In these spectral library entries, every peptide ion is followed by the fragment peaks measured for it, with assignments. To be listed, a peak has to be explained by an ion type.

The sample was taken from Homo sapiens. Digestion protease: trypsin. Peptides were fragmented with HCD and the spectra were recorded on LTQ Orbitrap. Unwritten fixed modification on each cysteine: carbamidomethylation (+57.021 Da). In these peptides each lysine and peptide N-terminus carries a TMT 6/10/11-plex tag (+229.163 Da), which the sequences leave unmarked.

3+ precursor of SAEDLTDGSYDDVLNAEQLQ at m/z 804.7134
101.070; 686 "Q immonium"
136.075; 5146 "Y immonium"
147.076; 6753 "y1"
186.086; 917 "int NA"
230.170; 1282 "whole tag"
260.159; 3020 "y2"
388.238; 883 "b2"
394.124; 1075 "int YDD"
517.280; 1262 "b3"
632.306; 10000 "b4"
745.391; 5449 "b5"
846.437; 1589 "b6"
961.467; 5562 "b7"
1018.487; 1603 "b8"
1087.513; 2489 "b9-H2O"
1105.514; 1100 "b9"
How sure: secure, 99%

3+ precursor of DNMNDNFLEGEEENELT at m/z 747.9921
102.055; 1669 "y1-H2O"
120.065; 1421 "y1"
120.081; 8555 "F immonium"
187.071; 1489 "int EG"
215.139; 1906 "y2-H2O"
226.082; 1813 "int EN-H2O"
230.076; 554 "int ND"
230.170; 1519 "whole tag"
241.081; 1816 "int EE-H2O"
243.133; 620 "int LE"
244.093; 2052 "int EN"
259.092; 1588 "int EE"
298.103; 773 "int EGE-H2O"
316.114; 635 "int EGE"
345.197; 707 "b1"
355.125; 638 "int EEN-H2O"
373.134; 718 "int EEN"
459.239; 3765 "b2"
590.280; 3765 "b3"
704.321; 2698 "b4"
819.349; 5317 "b5"
933.391; 10000 "b6"
1052.464; 1746 "a7"
1063.435; 542 "b7-NH3"
1080.461; 4463 "b7"
1193.542; 1670 "b8"
1322.595; 640 "b9"
How sure: secure, 99%